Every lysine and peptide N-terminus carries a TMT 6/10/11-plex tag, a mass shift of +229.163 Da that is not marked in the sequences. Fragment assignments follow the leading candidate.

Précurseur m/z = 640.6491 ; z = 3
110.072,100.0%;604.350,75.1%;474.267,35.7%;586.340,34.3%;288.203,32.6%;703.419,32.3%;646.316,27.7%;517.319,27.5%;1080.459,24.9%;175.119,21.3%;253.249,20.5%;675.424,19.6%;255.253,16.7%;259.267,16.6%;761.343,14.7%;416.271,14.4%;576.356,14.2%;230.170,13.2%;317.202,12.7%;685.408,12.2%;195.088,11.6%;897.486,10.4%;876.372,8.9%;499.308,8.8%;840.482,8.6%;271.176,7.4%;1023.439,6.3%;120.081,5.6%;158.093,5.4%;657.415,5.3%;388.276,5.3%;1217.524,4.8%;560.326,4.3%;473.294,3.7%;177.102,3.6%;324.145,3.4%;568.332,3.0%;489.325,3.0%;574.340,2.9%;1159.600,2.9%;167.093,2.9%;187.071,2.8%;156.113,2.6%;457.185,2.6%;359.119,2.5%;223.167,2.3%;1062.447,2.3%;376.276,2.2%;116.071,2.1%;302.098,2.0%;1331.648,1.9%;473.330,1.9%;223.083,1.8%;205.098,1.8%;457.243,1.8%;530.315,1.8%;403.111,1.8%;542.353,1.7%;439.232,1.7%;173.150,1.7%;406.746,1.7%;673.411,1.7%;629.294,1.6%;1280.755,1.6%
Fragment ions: y1 175.119, y2 288.203, y4 474.267, y6 646.316, y7 761.343, y8 876.372, y9 1023.439, y10 1080.459, y11 1217.524, b1 317.202, b2 416.271, b3 517.319, b4 604.350, b5 703.419, b6 840.482, b9 1159.600, b11 1331.648, y1-NH3 158.093, y2-NH3 271.176, y4-NH3 457.243, y6-NH3 629.294, y10-H2O 1062.447, b3-H2O 499.308, b4-H2O 586.340, b5-H2O 685.408, a2 388.276, a3 489.325, a4 576.356, a5 675.424, int HG-CO 167.093, int GF-CO 177.102, int GE 187.071, int HG 195.088, int GF 205.098, int DGE 302.098, int GDGE 359.119, int DDGD 403.111, int HGFD 457.185, immonium H 110.072, immonium F 120.081, cleaved tag 230.170
Ranking:
1) SVTSVHGFDDGDGEIR (prob. 99%)
PTMs: only the fixed ones
Calculated monoisotopic mass: 1918.9224 Da
Share of listed intensity explained: 85%
Bond coverage: 14 of 15
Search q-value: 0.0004
Protein: Abscisic acid receptor pyl1 (KIW84_023948, A0A9D5BCH6)
Protein positions: 153-168
Measured neutral mass: 1918.925 Da

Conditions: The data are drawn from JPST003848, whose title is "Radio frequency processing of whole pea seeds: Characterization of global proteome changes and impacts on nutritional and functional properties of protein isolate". The sample under study is from Lathyrus oleraceus subsp. oleraceus. Conditions of this sample: material: seed protein isolate. enzyme=trypsin. Data were collected on Q Exactive.